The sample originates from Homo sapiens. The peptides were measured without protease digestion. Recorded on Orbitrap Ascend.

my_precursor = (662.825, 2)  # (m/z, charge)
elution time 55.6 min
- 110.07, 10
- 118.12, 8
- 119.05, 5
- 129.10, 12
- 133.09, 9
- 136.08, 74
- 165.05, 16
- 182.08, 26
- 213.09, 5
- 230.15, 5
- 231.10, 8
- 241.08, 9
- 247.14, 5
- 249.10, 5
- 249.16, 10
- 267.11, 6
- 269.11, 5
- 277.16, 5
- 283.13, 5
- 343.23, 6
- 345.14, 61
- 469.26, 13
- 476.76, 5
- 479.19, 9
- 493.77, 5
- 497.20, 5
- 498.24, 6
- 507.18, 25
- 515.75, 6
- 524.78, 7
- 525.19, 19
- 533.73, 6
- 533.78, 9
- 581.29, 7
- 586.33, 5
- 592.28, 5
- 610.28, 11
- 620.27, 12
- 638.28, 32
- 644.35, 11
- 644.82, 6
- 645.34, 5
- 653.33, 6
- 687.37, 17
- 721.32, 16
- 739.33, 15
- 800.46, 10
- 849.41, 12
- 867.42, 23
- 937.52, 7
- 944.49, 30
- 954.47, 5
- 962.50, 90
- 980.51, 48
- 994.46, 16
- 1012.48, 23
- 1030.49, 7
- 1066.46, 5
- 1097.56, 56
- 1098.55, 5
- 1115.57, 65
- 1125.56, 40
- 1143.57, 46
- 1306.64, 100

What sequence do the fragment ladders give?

The neutral mass calculated from the precursor m/z 662.825 and charge 2+ is 1323.635 Da.

y ladder as read from the C-terminus, with water plus a proton (19.018) as the base:
y1 182.08: +163.06 = Y
y2 345.14: +163.06 = Y
y4 586.33: +241.19 = a gap that could be K + L/I
y5 687.37: +101.04 = T
y6 800.46: +113.09 = L/I
y7 937.52: +137.06 = H
MH+ minus the last y ion: 387.12 = an open gap

We read the b series from the N-terminus, starting from a proton (1.007):
b ion 525.19: +524.18 = an open gap
b ion 638.28: +113.09 = L/I
b ion 739.33: +101.05 = T
b ion 867.42: +128.09 = K
b ion 980.51: +113.09 = L/I
b ion 1143.57: +163.06 = Y
Last b ion to MH+ minus water: 163.06 = Y

From these steps alone: [387.12]HLTKLYY. L stands for leucine or isoleucine, which have the same mass.

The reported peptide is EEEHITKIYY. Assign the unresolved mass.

387.12: EEE, 387.128 by calculation
Peptide mass: 1323.635 Da (calculated).

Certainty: 99%
Annotated peaks: 110.07 -> imm H | 136.08 -> imm Y | 182.08 -> y1 | 230.15 -> int. TK | 231.10 -> a2 | 241.08 -> b2-H2O | 249.10 -> int. EH-H2O | 249.16 -> int. IY-CO | 267.11 -> int. EH | 277.16 -> int. IY | 343.23 -> int. ITK | 345.14 -> y2 | 469.26 -> y7 2+ | 497.20 -> a4 | 507.18 -> b4-H2O | 524.78 -> y8-H2O 2+ | 525.19 -> b4 | 533.78 -> y8 2+ | 586.33 -> y4 | 610.28 -> a5 | 620.27 -> b5-H2O | 638.28 -> b5 | 687.37 -> y5 | 721.32 -> b6-H2O | 739.33 -> b6 | 800.46 -> y6 | 849.41 -> b7-H2O | 867.42 -> b7 | 937.52 -> y7 | 962.50 -> b8-H2O | 980.51 -> b8 | 1115.57 -> a9 | 1125.56 -> b9-H2O | 1143.57 -> b9